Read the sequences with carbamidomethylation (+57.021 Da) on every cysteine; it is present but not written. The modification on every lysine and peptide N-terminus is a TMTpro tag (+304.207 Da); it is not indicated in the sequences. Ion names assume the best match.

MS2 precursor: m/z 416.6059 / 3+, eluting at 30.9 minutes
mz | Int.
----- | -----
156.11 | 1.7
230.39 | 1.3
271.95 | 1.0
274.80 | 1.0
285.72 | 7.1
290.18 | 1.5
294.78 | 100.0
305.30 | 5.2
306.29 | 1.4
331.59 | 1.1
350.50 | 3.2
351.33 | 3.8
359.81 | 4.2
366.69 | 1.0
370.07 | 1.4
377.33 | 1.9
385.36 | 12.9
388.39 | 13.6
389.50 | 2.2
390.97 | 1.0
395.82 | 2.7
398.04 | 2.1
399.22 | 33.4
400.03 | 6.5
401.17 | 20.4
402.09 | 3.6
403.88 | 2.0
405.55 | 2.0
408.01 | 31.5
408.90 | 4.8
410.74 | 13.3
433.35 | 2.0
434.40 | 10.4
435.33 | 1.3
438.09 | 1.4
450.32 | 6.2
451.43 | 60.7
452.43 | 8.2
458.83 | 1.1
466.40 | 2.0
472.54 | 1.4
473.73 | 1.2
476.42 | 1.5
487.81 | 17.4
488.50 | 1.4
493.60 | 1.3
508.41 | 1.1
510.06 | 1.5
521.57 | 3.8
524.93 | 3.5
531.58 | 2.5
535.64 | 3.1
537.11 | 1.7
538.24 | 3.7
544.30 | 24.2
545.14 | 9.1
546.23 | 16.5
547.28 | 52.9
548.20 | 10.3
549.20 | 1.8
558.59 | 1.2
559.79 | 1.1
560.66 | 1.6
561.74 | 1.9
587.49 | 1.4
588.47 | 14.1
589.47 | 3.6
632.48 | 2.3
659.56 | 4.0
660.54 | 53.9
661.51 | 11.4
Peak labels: {"451.43": "y_1 +K", "408.01": "y_5(2+)", "546.23": "b_3 +AGL", "399.22": "b_6(2+) +GPP", "410.74": "precursor-H2O(3+)", "452.43": "y_1 13C"}
Proposed peptide: AGLGPPK (medium, 75%)
Neutral mass: 1246.796 Da

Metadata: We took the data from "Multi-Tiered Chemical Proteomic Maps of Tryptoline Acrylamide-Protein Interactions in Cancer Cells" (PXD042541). Species: Homo sapiens. Sample details: strain: Ramos; material: cells. Peptides were generated by digestion with trypsin. Fragmentation used: CID. Low-resolution MS/MS; allow 0.5 m/z on fragment masses.